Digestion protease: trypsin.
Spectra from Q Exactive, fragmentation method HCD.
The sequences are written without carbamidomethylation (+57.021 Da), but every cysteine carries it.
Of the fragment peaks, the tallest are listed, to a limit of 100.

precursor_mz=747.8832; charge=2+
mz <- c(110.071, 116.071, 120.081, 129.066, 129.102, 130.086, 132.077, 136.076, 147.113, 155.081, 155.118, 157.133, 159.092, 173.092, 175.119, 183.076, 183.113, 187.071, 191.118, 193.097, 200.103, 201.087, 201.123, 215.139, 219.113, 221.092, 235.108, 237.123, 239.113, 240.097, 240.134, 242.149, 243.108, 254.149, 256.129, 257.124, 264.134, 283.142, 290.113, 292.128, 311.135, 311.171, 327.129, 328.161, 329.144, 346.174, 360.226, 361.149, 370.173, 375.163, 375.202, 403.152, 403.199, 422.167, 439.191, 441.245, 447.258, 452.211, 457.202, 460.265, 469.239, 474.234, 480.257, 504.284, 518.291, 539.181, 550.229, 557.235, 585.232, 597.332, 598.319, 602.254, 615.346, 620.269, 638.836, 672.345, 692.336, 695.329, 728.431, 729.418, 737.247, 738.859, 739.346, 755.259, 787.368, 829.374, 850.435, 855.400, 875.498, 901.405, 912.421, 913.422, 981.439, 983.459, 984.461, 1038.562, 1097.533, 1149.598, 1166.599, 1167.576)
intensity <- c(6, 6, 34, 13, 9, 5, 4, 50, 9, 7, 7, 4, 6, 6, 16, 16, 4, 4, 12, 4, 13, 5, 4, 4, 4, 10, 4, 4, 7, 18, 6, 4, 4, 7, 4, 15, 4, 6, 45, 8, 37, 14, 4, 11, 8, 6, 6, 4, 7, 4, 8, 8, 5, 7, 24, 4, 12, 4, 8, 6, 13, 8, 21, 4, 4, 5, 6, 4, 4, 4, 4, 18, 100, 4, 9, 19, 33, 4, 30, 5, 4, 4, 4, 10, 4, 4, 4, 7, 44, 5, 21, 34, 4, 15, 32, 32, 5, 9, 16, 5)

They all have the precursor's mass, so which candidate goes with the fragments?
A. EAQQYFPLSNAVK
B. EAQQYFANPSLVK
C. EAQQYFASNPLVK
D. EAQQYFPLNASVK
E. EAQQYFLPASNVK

Choice E, EAQQYFLPASNVK. Matching b and y ions: 10 for A, 9 for B, 9 for C, 10 for D and 13 for E.

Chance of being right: 99%
What each peak is: 120.081 [Imm-F], 129.102 [y_1-H2O], 130.086 [y_1-NH3], 136.076 [Imm-Y], 147.113 [y_1], 173.092 [a_2], 183.076 [b_2-H2O], 200.103 [internal AQ], 201.087 [b_2], 256.129 [internal PAS], 257.124 [internal QQ], 264.134 [internal QY-CO], 292.128 [internal QY], 311.135 [b_3-H2O], 328.161 [internal AQQ], 329.144 [b_3], 360.226 [y_3], 370.173 [internal PASN], 439.191 [b_4-H2O], 447.258 [y_4], 457.202 [b_4], 469.239 [internal PASNV], 518.291 [y_5], 597.332 [y_6-H2O], 598.319 [y_6-NH3], 602.254 [b_5-H2O], 615.346 [y_6], 620.269 [b_5], 638.836 [y_11-H2O^2], 728.431 [y_7], 875.498 [y_8], 1038.562 [y_9], 1149.598 [y_10-NH3], 1166.599 [y_10]